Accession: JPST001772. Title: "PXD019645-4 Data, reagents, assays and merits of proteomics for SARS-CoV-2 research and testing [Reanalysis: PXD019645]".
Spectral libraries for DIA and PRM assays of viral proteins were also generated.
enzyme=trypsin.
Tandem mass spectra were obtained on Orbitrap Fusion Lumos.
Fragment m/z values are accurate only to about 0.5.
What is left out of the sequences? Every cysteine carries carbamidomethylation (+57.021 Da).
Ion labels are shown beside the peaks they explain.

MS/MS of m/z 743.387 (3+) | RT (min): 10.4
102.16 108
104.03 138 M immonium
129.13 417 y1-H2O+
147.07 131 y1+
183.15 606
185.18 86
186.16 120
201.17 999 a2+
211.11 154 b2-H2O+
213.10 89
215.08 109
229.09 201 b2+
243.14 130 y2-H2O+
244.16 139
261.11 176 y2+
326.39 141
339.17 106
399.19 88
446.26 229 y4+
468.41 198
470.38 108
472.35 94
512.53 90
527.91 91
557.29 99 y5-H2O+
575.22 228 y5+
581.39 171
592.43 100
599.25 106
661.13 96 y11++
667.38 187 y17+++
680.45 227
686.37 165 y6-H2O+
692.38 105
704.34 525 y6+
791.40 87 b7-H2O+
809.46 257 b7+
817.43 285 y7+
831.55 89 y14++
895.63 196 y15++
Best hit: EVPIKEIVEMNEIEEGKNK
Reliability: 0.99
Other possibilities: none
Share of listed intensity explained: 62% | Cleavages seen: 11 of 18 | Observed mass: 2227.139 Da